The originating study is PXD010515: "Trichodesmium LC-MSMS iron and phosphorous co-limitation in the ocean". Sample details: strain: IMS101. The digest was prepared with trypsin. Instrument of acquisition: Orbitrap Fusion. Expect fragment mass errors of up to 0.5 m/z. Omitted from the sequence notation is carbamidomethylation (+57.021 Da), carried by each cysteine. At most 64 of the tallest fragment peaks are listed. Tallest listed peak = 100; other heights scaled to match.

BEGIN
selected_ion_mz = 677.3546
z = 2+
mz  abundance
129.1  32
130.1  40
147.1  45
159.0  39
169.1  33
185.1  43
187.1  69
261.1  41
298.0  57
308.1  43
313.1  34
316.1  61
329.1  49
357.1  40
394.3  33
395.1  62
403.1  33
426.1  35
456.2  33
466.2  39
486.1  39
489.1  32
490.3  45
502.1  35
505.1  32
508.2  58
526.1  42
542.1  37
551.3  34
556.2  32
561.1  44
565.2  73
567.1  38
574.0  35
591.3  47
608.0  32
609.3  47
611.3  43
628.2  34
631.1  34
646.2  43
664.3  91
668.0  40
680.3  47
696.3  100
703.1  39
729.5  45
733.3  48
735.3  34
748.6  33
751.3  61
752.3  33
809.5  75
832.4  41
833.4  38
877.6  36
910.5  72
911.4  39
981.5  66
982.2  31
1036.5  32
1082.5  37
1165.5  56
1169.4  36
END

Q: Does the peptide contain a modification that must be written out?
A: No.

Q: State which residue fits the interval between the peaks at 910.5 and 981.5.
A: Gap: 71.0 | Match: alanine (A) | Residue mass: 71.0

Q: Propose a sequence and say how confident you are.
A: SPSTATISSYIAR
Match confidence: 0.99
Runners-up: none found

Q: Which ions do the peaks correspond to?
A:
185.1	b2
609.3	y5
696.3	y6
809.5	y7
832.4	b9
910.5	y8
911.4	y8 iso1
981.5	y9
1082.5	y10

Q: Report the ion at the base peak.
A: The signal at m/z 696.3 is annotated y6: the last 6 residues (SSYIAR), charge 1+.

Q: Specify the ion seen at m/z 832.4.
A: The peak at m/z 832.4 belongs to b9, i.e. the first 9 residues (SPSTATISS), charge 1+.